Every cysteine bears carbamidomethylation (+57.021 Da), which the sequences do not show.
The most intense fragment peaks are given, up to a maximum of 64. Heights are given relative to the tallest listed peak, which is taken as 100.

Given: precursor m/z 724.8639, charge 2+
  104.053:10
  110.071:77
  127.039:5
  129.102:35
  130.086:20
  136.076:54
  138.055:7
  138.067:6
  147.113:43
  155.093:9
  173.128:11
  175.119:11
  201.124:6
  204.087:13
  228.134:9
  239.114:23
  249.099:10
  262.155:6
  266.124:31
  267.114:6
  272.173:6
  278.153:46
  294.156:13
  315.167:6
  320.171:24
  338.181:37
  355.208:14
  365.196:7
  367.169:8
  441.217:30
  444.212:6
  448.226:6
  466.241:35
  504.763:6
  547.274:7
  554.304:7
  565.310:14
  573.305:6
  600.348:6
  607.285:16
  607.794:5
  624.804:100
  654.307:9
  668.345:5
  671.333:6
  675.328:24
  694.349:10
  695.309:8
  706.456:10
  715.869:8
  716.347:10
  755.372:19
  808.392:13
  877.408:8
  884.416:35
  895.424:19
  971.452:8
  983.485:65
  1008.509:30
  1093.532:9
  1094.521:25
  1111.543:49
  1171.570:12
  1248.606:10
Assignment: VTHQVESNLYMK - almost certain, 99%
Chemical formula: C63H101N17O20S; Error: +0.2 ppm; Explained intensity: 81%; Backbone bonds with an ion: 11 of 11; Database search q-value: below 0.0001; Source protein: Calcitonin gene-related peptide type 1 receptor (Calcrl, Q9R1W5); Protein positions: 321-332; Neutral mass: 1447.713 Da; Order not shown by the fragments: none
Assigned peaks: y1 +K (147.11) | y2 +M (278.15) | y3 +Y (441.22) | y4 +L (554.30) | y5 +N (668.35) | y6 +S (755.37) | y7 +E (884.42) | y8 +V (983.49) | y9 +Q (1111.54) | y10 +H (1248.61) | y10^2 (624.80) | y11^2 +T (675.33) | b2 +VT (201.12) | b3 +H (338.18) | b4 +Q (466.24) | b5 +V (565.31) | b6 +E (694.35) | b8 +SN (895.42) | b9 +L (1008.51) | b9^2 (504.76) | b10 +Y (1171.57) | y1-H2O (129.10) | y1-NH3 (130.09) | y9-H2O (1093.53) | y9-NH3 (1094.52) | y9-H2O^2 (547.27) | b3-H2O (320.17) | b8-H2O (877.41) | a2 (173.13) | precursor-NH3^2 (716.35) | internal QV (228.13) | internal TH (239.11) | internal HQ (266.12) | internal SNL (315.17) | internal THQ (367.17) | immonium M (104.05) | immonium H (110.07) | immonium Y (136.08)

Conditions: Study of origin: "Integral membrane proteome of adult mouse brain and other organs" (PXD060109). The sample under study is from Mus musculus. Sample details: genotype: wild type; material: lung; extract: integral membrane fraction (carbonate-extracted); time: adult. Protease used: trypsin.